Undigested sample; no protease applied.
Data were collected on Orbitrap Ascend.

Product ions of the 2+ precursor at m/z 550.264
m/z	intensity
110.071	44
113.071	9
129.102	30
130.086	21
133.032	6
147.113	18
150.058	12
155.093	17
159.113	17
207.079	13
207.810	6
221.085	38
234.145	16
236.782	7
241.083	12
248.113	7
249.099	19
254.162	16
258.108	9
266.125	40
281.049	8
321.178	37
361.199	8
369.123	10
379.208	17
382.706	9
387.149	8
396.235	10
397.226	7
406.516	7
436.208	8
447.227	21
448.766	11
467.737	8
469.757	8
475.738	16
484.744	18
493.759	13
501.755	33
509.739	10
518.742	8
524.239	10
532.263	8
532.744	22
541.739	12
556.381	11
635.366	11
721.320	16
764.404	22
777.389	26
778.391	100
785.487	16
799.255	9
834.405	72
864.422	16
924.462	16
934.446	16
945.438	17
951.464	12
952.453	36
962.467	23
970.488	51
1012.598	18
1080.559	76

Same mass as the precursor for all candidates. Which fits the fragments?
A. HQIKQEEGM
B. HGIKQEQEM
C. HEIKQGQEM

Option A. How many b and y ions does each candidate match? 12 for A, 3 for B and 3 for C.

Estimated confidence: secure, 99%
Peak identities:
150.058 y1
207.079 y2
721.320 y6
834.405 y7
962.467 y8
266.125 b2
379.208 b3
635.366 b5
764.404 b6
382.706 b6^2
447.227 b7^2
475.738 b8^2
945.438 y8-NH3
248.113 b2-H2O
249.099 b2-NH3
361.199 b3-H2O
387.149 int(QEE)
110.071 H immonium